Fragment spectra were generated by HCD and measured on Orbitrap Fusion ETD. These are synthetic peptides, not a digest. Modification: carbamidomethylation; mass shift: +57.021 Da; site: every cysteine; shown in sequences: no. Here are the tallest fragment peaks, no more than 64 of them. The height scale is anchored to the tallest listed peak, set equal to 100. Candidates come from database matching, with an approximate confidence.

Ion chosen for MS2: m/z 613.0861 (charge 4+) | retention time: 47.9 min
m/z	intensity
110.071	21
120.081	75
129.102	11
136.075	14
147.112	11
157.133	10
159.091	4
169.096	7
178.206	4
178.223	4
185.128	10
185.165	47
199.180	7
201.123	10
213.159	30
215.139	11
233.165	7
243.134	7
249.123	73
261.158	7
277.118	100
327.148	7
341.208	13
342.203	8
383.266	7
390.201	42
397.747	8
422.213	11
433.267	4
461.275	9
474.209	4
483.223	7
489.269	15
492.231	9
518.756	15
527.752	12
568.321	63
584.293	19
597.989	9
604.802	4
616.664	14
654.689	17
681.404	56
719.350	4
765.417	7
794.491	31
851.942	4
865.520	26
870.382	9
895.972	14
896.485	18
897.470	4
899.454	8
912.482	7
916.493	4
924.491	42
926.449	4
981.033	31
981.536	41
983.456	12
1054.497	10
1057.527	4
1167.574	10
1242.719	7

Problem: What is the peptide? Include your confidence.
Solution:
1) FELVLGPDQHAYTLALLGNHLK - 0.99

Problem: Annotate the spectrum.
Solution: 147.112 is y1 | 568.321 is y5 | 681.404 is y6 | 341.208 is y6(2+) | 794.491 is y7 | 397.747 is y7(2+) | 865.520 is y8 | 433.267 is y8(2+) | 1242.719 is y11 | 895.972 is y16(2+) | 924.491 is y17(2+) | 616.664 is y17(3+) | 981.033 is y18(2+) | 277.118 is b2 | 390.201 is b3 | 489.269 is b4 | 129.102 is y1-H2O | 249.123 is a2 | 461.275 is a4 | 157.133 is LA-CO internal | 185.128 is LA internal | 185.165 is LV-CO internal | 213.159 is LV internal | 215.139 is TL internal | 243.134 is EL internal | 342.203 is ELV internal | 383.266 is LVLG internal | 422.213 is LGNH internal | 110.071 is immonium H | 120.081 is immonium F | 136.075 is immonium Y | 896.485 is y16(2+)+i | 981.536 is y18(2+)+i

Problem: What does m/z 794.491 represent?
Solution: At m/z 794.491: y7, corresponding to the last 7 residues (LLGNHLK), charge 1+.

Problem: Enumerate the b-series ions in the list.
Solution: b2, b3 and b4.